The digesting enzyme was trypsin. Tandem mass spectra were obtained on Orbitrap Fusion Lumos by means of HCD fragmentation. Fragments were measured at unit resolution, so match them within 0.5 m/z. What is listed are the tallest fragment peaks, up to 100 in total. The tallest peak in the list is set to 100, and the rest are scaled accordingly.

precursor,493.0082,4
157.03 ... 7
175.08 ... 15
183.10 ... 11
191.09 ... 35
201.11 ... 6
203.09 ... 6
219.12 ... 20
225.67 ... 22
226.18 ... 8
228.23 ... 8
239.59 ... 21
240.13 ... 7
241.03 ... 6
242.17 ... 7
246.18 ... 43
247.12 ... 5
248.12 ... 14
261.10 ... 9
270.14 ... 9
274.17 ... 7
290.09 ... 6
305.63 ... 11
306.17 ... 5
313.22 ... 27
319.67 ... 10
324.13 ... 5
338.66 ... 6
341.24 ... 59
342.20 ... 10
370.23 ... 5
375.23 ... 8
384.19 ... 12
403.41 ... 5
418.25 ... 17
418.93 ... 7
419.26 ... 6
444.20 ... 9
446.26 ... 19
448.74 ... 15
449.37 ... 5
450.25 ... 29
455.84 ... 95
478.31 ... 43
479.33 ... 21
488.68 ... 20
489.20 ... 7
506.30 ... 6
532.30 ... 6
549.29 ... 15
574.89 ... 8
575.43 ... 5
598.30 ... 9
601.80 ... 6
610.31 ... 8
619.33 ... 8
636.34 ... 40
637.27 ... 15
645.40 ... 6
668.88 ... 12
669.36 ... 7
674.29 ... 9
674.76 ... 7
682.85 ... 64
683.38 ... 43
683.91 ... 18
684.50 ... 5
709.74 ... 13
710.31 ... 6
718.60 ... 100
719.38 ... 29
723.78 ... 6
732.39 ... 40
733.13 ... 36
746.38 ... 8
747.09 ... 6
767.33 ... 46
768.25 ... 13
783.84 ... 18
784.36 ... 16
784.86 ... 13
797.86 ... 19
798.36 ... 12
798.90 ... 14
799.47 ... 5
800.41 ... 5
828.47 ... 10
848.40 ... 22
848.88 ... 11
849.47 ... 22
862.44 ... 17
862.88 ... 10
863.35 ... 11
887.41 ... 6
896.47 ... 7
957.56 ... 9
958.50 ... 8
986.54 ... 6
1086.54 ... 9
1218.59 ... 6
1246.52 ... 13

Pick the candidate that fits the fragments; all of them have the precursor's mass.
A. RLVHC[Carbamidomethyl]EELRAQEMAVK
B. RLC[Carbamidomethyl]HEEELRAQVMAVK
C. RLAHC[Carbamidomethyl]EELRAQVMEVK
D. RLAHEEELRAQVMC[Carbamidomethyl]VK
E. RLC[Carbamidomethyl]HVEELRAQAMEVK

RLAHC[Carbamidomethyl]EELRAQVMEVK, candidate C. Matched b and y ion counts: 9 for A, 9 for B, 24 for C, 11 for D and 10 for E.

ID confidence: almost certain
Assigned peaks: {"y2-H2O": 228.23, "a2": 242.17, "y2": 246.18, "b2": 270.14, "a3": 313.22, "b5^2": 319.67, "b3-NH3": 324.13, "b3": 341.24, "y3": 375.23, "b6^2": 384.19, "b7^2": 448.74, "b11^3": 455.84, "b4": 478.31, "y4": 506.30, "y10^2": 601.80, "b11^2": 682.85, "b12^2": 732.39, "y12^2": 746.38, "b6": 767.33, "b6+i": 768.25, "b13^2": 797.86, "b14^2": 862.44, "b7": 896.47, "b10-H2O": 1218.59}